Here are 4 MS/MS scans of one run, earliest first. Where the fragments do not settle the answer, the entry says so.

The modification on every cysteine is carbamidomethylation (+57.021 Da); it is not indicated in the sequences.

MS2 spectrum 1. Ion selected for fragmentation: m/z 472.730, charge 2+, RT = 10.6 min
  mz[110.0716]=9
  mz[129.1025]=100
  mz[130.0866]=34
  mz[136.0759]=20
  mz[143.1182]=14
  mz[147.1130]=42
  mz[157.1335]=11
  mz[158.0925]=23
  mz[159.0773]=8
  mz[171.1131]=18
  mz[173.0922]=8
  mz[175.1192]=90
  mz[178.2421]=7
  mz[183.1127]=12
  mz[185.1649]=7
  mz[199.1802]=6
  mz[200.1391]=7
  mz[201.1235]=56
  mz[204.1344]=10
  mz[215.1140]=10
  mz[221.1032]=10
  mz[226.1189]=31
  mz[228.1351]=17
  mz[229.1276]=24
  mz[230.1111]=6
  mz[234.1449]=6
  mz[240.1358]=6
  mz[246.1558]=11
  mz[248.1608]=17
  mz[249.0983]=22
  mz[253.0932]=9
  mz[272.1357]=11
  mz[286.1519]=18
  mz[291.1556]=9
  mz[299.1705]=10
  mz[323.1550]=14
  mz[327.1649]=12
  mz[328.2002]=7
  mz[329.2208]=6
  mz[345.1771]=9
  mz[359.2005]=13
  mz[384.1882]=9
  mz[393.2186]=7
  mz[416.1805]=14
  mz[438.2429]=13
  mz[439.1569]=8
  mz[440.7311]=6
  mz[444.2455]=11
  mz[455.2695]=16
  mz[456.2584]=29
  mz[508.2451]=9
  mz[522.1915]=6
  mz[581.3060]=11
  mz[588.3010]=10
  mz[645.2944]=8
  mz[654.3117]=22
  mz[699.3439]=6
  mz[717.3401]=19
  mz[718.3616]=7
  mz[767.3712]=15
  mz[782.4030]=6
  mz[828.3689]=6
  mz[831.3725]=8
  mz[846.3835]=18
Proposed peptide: LGEHDM[Oxidation]VK
Match probability: 99%
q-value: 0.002
Observed mass: 943.445 Da
Peptide ends: one end was not made by the enzyme
Peak identities:
  mz[110.0716]=9 = Imm-H
  mz[129.1025]=100 = y(1)-H2O+
  mz[130.0866]=34 = y(1)-NH3+
  mz[136.0759]=20 = ?
  mz[143.1182]=14 = a(2)+
  mz[147.1130]=42 = y(1)+
  mz[157.1335]=11 = ?
  mz[158.0925]=23 = ?
  mz[159.0773]=8 = ?
  mz[171.1131]=18 = b(2)+
  mz[173.0922]=8 = ?
  mz[175.1192]=90 = ?
  mz[178.2421]=7 = ?
  mz[183.1127]=12 = ?
  mz[185.1649]=7 = ?
  mz[199.1802]=6 = ?
  mz[200.1391]=7 = ?
  mz[201.1235]=56 = ?
  mz[204.1344]=10 = ?
  mz[215.1140]=10 = ?
  mz[221.1032]=10 = ?
  mz[226.1189]=31 = ?
  mz[228.1351]=17 = ?
  mz[229.1276]=24 = ?
  mz[230.1111]=6 = ?
  mz[234.1449]=6 = ?
  mz[240.1358]=6 = ?
  mz[246.1558]=11 = ?
  mz[248.1608]=17 = ?
  mz[249.0983]=22 = ?
  mz[253.0932]=9 = ?
  mz[272.1357]=11 = ?
  mz[286.1519]=18 = ?
  mz[291.1556]=9 = y(5)-CH4SO++
  mz[299.1705]=10 = ?
  mz[323.1550]=14 = y(5)++
  mz[327.1649]=12 = ?
  mz[328.2002]=7 = ?
  mz[329.2208]=6 = y(3)-CH4SO+
  mz[345.1771]=9 = ?
  mz[359.2005]=13 = ?
  mz[384.1882]=9 = y(7)-CH4SO++
  mz[393.2186]=7 = y(3)+
  mz[416.1805]=14 = y(7)++
  mz[438.2429]=13 = ?
  mz[439.1569]=8 = ?
  mz[440.7311]=6 = prec-CH4SO++
  mz[444.2455]=11 = y(4)-CH4SO+
  mz[455.2695]=16 = ?
  mz[456.2584]=29 = ?
  mz[508.2451]=9 = y(4)+
  mz[522.1915]=6 = ?
  mz[581.3060]=11 = y(5)-CH4SO+
  mz[588.3010]=10 = ?
  mz[645.2944]=8 = y(5)+
  mz[654.3117]=22 = ?
  mz[699.3439]=6 = ?
  mz[717.3401]=19 = ?
  mz[718.3616]=7 = ?
  mz[767.3712]=15 = y(7)-CH4SO+
  mz[782.4030]=6 = ?
  mz[828.3689]=6 = ?
  mz[831.3725]=8 = y(7)+
  mz[846.3835]=18 = ?

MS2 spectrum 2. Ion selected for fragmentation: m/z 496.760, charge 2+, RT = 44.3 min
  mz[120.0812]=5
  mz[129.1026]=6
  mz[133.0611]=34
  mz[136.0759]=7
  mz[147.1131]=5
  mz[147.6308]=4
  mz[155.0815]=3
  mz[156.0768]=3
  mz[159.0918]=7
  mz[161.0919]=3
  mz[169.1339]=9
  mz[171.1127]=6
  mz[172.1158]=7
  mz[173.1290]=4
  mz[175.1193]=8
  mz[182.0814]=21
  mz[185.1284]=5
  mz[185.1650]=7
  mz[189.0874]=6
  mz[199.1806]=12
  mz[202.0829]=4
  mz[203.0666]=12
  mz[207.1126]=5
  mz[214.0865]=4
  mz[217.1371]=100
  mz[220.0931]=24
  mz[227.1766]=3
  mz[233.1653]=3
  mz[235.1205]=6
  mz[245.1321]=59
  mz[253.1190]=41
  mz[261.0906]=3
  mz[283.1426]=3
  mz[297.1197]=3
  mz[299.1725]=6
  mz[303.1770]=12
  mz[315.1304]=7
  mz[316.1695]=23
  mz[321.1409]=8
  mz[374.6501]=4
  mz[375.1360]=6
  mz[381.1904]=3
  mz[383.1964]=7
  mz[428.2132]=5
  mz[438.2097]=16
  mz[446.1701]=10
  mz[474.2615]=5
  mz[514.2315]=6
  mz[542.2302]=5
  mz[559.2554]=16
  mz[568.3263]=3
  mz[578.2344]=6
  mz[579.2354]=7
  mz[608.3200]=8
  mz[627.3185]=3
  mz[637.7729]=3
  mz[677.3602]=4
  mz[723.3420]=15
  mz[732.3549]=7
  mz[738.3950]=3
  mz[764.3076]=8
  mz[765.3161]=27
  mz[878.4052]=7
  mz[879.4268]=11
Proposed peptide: LGVDGLGGAPH
Match probability: 90%
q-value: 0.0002
Observed mass: 991.505 Da
Peptide ends: one end was not made by the enzyme
Peak identities:
  mz[120.0812]=5 = ?
  mz[129.1026]=6 = ?
  mz[133.0611]=34 = ?
  mz[136.0759]=7 = ?
  mz[147.1131]=5 = ?
  mz[147.6308]=4 = ?
  mz[155.0815]=3 = ?
  mz[156.0768]=3 = y(1)+
  mz[159.0918]=7 = ?
  mz[161.0919]=3 = ?
  mz[169.1339]=9 = ?
  mz[171.1127]=6 = b(2)+
  mz[172.1158]=7 = ?
  mz[173.1290]=4 = ?
  mz[175.1193]=8 = ?
  mz[182.0814]=21 = ?
  mz[185.1284]=5 = ?
  mz[185.1650]=7 = ?
  mz[189.0874]=6 = ?
  mz[199.1806]=12 = ?
  mz[202.0829]=4 = ?
  mz[203.0666]=12 = ?
  mz[207.1126]=5 = ?
  mz[214.0865]=4 = ?
  mz[217.1371]=100 = ?
  mz[220.0931]=24 = ?
  mz[227.1766]=3 = ?
  mz[233.1653]=3 = ?
  mz[235.1205]=6 = y(2)-H2O+
  mz[245.1321]=59 = ?
  mz[253.1190]=41 = ?
  mz[261.0906]=3 = ?
  mz[283.1426]=3 = ?
  mz[297.1197]=3 = ?
  mz[299.1725]=6 = ?
  mz[303.1770]=12 = ?
  mz[315.1304]=7 = ?
  mz[316.1695]=23 = ?
  mz[321.1409]=8 = ?
  mz[374.6501]=4 = ?
  mz[375.1360]=6 = ?
  mz[381.1904]=3 = y(4)+
  mz[383.1964]=7 = ?
  mz[428.2132]=5 = ?
  mz[438.2097]=16 = y(5)+
  mz[446.1701]=10 = ?
  mz[474.2615]=5 = ?
  mz[514.2315]=6 = ?
  mz[542.2302]=5 = ?
  mz[559.2554]=16 = ?
  mz[568.3263]=3 = ?
  mz[578.2344]=6 = ?
  mz[579.2354]=7 = ?
  mz[608.3200]=8 = y(7)+
  mz[627.3185]=3 = ?
  mz[637.7729]=3 = ?
  mz[677.3602]=4 = ?
  mz[723.3420]=15 = y(8)+
  mz[732.3549]=7 = ?
  mz[738.3950]=3 = ?
  mz[764.3076]=8 = ?
  mz[765.3161]=27 = ?
  mz[878.4052]=7 = ?
  mz[879.4268]=11 = y(10)+

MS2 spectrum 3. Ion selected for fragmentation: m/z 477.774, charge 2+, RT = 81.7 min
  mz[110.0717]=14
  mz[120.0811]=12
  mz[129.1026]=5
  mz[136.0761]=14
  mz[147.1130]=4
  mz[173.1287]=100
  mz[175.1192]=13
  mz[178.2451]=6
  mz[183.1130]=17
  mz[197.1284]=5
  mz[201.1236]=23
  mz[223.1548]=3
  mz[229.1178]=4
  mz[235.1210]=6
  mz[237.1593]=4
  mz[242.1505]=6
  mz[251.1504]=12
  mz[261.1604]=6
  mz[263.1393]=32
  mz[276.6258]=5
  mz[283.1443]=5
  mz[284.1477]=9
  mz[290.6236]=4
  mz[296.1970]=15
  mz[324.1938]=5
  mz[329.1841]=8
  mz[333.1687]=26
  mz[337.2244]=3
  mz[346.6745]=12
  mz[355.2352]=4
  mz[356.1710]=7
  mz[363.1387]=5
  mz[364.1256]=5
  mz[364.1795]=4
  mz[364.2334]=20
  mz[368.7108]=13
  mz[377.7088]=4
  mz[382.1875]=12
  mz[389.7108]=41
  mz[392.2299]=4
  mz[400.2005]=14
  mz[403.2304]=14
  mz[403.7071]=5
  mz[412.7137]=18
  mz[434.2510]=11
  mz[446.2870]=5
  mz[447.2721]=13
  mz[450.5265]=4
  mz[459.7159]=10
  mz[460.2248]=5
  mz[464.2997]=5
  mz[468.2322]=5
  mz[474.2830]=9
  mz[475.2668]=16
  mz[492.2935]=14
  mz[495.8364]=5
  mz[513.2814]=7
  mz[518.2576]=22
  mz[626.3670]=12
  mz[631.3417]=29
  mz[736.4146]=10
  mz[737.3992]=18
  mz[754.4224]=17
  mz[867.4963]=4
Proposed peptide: SLQLLHPF
Match probability: 99%
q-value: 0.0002
Observed mass: 953.533 Da
Peptide ends: one end was not made by the enzyme
Peak identities:
  mz[110.0717]=14 = Imm-H
  mz[120.0811]=12 = Imm-F
  mz[129.1026]=5 = ?
  mz[136.0761]=14 = ?
  mz[147.1130]=4 = ?
  mz[173.1287]=100 = a(2)+
  mz[175.1192]=13 = ?
  mz[178.2451]=6 = ?
  mz[183.1130]=17 = b(2)-H2O+
  mz[197.1284]=5 = ?
  mz[201.1236]=23 = b(2)+
  mz[223.1548]=3 = ?
  mz[229.1178]=4 = ?
  mz[235.1210]=6 = ?
  mz[237.1593]=4 = ?
  mz[242.1505]=6 = ?
  mz[251.1504]=12 = ?
  mz[261.1604]=6 = ?
  mz[263.1393]=32 = y(2)+
  mz[276.6258]=5 = ?
  mz[283.1443]=5 = ?
  mz[284.1477]=9 = ?
  mz[290.6236]=4 = ?
  mz[296.1970]=15 = ?
  mz[324.1938]=5 = ?
  mz[329.1841]=8 = b(3)+
  mz[333.1687]=26 = ?
  mz[337.2244]=3 = ?
  mz[346.6745]=12 = ?
  mz[355.2352]=4 = LQL internal
  mz[356.1710]=7 = ?
  mz[363.1387]=5 = ?
  mz[364.1256]=5 = ?
  mz[364.1795]=4 = ?
  mz[364.2334]=20 = LLH internal
  mz[368.7108]=13 = ?
  mz[377.7088]=4 = y(6)++
  mz[382.1875]=12 = y(3)-H2O+
  mz[389.7108]=41 = ?
  mz[392.2299]=4 = ?
  mz[400.2005]=14 = y(3)+
  mz[403.2304]=14 = ?
  mz[403.7071]=5 = ?
  mz[412.7137]=18 = ?
  mz[434.2510]=11 = y(7)++
  mz[446.2870]=5 = ?
  mz[447.2721]=13 = ?
  mz[450.5265]=4 = ?
  mz[459.7159]=10 = ?
  mz[460.2248]=5 = ?
  mz[464.2997]=5 = ?
  mz[468.2322]=5 = ?
  mz[474.2830]=9 = ?
  mz[475.2668]=16 = ?
  mz[492.2935]=14 = QLLH internal
  mz[495.8364]=5 = ?
  mz[513.2814]=7 = y(4)+
  mz[518.2576]=22 = ?
  mz[626.3670]=12 = y(5)+
  mz[631.3417]=29 = ?
  mz[736.4146]=10 = ?
  mz[737.3992]=18 = y(6)-NH3+
  mz[754.4224]=17 = y(6)+
  mz[867.4963]=4 = y(7)+

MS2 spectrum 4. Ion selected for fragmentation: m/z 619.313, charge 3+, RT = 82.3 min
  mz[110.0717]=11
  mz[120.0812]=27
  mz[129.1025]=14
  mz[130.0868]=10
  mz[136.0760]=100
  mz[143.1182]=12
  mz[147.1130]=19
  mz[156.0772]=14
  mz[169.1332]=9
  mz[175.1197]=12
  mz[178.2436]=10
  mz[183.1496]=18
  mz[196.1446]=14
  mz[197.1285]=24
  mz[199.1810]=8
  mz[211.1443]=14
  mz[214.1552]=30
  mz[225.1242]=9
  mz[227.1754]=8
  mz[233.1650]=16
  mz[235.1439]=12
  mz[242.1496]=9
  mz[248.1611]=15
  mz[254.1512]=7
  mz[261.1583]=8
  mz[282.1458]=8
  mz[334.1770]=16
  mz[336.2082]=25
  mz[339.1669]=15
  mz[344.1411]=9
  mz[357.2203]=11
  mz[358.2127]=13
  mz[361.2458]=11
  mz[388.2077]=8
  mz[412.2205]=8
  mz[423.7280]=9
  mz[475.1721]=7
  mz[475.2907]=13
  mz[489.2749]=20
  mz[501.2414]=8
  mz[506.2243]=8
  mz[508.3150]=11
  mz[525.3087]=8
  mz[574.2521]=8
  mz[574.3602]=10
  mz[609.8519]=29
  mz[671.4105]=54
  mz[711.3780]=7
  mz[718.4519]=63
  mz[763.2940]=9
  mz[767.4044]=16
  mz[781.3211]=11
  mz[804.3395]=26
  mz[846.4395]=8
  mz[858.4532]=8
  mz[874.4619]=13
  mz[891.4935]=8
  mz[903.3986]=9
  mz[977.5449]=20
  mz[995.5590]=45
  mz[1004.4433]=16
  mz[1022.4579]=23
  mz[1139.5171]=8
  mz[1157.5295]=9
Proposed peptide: EAMQEGILAGYPVTNIK + a sodium ion in place of a proton (+21.982 Da) (site open)
Match probability: 40%
Observed mass: 1854.917 Da
Peak identities:
  mz[110.0717]=11 = ?
  mz[120.0812]=27 = ?
  mz[129.1025]=14 = y(1)-H2O+
  mz[130.0868]=10 = y(1)-NH3+
  mz[136.0760]=100 = Imm-Y
  mz[143.1182]=12 = ?
  mz[147.1130]=19 = y(1)+
  mz[156.0772]=14 = ?
  mz[169.1332]=9 = ?
  mz[175.1197]=12 = ?
  mz[178.2436]=10 = ?
  mz[183.1496]=18 = ?
  mz[196.1446]=14 = ?
  mz[197.1285]=24 = ?
  mz[199.1810]=8 = ?
  mz[211.1443]=14 = ?
  mz[214.1552]=30 = ?
  mz[225.1242]=9 = ?
  mz[227.1754]=8 = ?
  mz[233.1650]=16 = ?
  mz[235.1439]=12 = ?
  mz[242.1496]=9 = LAG internal
  mz[248.1611]=15 = ?
  mz[254.1512]=7 = ?
  mz[261.1583]=8 = ?
  mz[282.1458]=8 = ?
  mz[334.1770]=16 = ?
  mz[336.2082]=25 = y(6)++
  mz[339.1669]=15 = ?
  mz[344.1411]=9 = ?
  mz[357.2203]=11 = y(3)-NH3+
  mz[358.2127]=13 = ?
  mz[361.2458]=11 = ?
  mz[388.2077]=8 = ?
  mz[412.2205]=8 = PVTN internal
  mz[423.7280]=9 = ?
  mz[475.1721]=7 = ?
  mz[475.2907]=13 = y(4)+
  mz[489.2749]=20 = ?
  mz[501.2414]=8 = ?
  mz[506.2243]=8 = ?
  mz[508.3150]=11 = ?
  mz[525.3087]=8 = ?
  mz[574.2521]=8 = ?
  mz[574.3602]=10 = y(5)+
  mz[609.8519]=29 = ?
  mz[671.4105]=54 = y(6)+
  mz[711.3780]=7 = ?
  mz[718.4519]=63 = ?
  mz[763.2940]=9 = b(7)-H2O+
  mz[767.4044]=16 = ?
  mz[781.3211]=11 = b(7)+
  mz[804.3395]=26 = ?
  mz[846.4395]=8 = ?
  mz[858.4532]=8 = ?
  mz[874.4619]=13 = y(8)-NH3+
  mz[891.4935]=8 = y(8)+
  mz[903.3986]=9 = ?
  mz[977.5449]=20 = ?
  mz[995.5590]=45 = ?
  mz[1004.4433]=16 = b(10)-H2O+
  mz[1022.4579]=23 = b(10)+
  mz[1139.5171]=8 = ?
  mz[1157.5295]=9 = ?

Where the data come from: Sampled organism(s): Moorella thermoacetica ATCC 39073. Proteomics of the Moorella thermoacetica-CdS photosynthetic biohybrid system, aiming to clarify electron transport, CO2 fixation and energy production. The sample: strain: ATCC 39073. Peptides were generated by digestion with trypsin. Acquisition: HCD on Orbitrap Fusion Lumos.